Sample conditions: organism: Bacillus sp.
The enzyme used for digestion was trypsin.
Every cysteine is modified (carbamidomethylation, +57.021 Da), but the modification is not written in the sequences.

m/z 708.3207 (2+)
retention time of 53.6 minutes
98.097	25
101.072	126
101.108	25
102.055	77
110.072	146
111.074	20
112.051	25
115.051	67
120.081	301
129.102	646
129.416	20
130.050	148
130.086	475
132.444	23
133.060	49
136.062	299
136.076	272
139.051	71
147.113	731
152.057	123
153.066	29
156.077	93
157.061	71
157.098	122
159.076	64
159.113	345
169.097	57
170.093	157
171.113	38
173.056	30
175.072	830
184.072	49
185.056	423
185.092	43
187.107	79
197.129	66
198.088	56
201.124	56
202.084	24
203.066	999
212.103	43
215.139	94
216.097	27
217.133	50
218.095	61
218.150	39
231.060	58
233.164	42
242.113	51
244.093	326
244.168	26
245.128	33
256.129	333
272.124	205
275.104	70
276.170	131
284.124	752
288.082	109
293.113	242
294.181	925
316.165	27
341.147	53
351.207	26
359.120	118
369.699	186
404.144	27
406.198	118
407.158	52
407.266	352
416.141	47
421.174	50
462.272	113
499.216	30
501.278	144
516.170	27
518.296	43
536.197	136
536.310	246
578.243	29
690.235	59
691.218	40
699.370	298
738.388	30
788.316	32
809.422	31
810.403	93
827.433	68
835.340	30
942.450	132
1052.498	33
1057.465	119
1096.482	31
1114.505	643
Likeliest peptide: DSVGDDQYEIFK
Estimated probability: 99%
Competing matches: none in contention
Error: +1.1 ppm
Annotated peaks: 147.113 -> y1, 294.181 -> y2, 407.266 -> y3, 536.310 -> y4, 699.370 -> y5, 827.433 -> y6, 942.450 -> y7, 1114.505 -> y9, 203.066 -> b2, 129.102 -> y1-H2O, 130.086 -> y1-NH3, 276.170 -> y2-H2O, 518.296 -> y4-H2O, 809.422 -> y6-H2O, 810.403 -> y6-NH3, 1096.482 -> y9-H2O, 185.056 -> b2-H2O, 284.124 -> b3-H2O, 341.147 -> b4-H2O, 175.072 -> a2, 157.098 -> int. VG, 159.113 -> int. SV-CO, 169.097 -> int. SV-H2O, 173.056 -> int. GD, 187.107 -> int. SV, 216.097 -> int. DQ-CO, 231.060 -> int. DD, 244.093 -> int. DQ, 272.124 -> int. VGD, 275.104 -> int. YE-H2O, 288.082 -> int. GDD, 293.113 -> int. YE, 359.120 -> int. DDQ, 406.198 -> int. YEI, 407.158 -> int. DQY, 416.141 -> int. GDDQ, 421.174 -> int. QYE, 536.197 -> int. DQYE, 101.072 -> Q immonium, 101.108 -> K immonium, 102.055 -> E immonium, 120.081 -> F immonium, 136.076 -> Y immonium